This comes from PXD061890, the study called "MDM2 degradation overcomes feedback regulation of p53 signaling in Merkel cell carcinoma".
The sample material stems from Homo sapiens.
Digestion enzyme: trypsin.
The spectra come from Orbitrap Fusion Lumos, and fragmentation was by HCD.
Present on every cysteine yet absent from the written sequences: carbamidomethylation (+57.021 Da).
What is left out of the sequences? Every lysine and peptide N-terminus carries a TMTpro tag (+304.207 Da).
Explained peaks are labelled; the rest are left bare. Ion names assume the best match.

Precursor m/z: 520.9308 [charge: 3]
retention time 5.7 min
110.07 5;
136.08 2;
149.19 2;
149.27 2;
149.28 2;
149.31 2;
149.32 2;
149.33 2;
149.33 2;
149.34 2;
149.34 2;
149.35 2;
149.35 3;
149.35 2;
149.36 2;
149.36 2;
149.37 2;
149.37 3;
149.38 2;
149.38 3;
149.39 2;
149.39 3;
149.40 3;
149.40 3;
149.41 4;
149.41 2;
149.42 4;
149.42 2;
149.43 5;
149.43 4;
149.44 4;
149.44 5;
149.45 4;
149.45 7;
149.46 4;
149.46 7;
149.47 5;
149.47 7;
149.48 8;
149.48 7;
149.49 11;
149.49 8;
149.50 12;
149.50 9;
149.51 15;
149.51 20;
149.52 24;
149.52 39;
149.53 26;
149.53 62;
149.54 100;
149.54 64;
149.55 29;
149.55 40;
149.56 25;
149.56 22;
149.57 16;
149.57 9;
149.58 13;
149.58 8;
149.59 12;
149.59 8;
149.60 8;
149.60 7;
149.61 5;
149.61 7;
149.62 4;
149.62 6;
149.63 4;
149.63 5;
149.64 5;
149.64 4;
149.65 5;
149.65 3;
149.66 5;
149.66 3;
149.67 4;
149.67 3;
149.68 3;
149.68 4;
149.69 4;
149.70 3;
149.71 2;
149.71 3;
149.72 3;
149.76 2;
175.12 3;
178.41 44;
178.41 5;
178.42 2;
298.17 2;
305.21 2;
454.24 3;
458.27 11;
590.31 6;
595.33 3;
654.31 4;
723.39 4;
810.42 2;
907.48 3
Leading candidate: unidentified
Measured neutral mass: 1559.771 Da